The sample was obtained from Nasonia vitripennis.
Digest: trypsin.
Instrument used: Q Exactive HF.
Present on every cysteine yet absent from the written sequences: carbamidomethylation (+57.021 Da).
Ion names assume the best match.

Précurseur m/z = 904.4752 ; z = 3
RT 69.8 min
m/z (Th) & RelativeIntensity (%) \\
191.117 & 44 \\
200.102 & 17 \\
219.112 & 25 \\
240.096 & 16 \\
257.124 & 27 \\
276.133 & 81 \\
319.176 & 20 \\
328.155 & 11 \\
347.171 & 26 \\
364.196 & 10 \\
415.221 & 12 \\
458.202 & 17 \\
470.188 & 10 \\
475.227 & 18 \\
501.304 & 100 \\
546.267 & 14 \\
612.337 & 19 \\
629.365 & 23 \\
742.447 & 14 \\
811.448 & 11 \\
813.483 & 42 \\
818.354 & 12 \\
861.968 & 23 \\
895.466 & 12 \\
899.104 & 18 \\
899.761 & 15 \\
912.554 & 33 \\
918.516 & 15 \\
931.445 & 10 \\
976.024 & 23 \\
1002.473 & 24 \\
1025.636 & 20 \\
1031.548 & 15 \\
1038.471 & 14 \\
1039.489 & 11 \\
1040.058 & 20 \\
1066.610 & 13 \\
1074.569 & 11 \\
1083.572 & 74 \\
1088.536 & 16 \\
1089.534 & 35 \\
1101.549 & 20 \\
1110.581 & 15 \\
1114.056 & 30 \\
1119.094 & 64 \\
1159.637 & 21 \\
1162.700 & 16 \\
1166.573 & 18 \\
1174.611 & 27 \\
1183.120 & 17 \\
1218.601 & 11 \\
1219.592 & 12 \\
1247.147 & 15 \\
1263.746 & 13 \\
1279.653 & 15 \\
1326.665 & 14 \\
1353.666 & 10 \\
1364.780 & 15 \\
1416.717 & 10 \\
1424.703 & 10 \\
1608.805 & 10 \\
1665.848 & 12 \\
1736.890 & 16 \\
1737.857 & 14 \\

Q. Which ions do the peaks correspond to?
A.
* 501.304 = y5
* 629.365 = y6
* 742.447 = y7
* 813.483 = y8
* 912.554 = y9
* 1025.636 = y10
* 1162.700 = y11
* 1263.746 = y12
* 1364.780 = y13
* 811.448 = y15++
* 861.968 = y16++
* 918.516 = y17++
* 976.024 = y18++
* 1040.058 = y19++
* 1083.572 = y20++
* 1119.094 = y21++
* 1183.120 = y22++
* 1247.147 = y24++
* 219.112 = b2
* 276.133 = b3
* 347.171 = b4
* 475.227 = b5
* 546.267 = b6
* 612.337 = y6-NH3
* 1031.548 = y19-NH3++
* 1074.569 = y20-H2O++
* 1110.581 = y21-NH3++
* 1174.611 = y22-NH3++
* 458.202 = b5-NH3
* 191.117 = a2
* 319.176 = a4
* 200.102 = int AQ
* 257.124 = int GAQ

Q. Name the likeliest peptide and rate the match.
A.
1. AFGAQASQDLTEQTTHLVAIQPGTVK 99%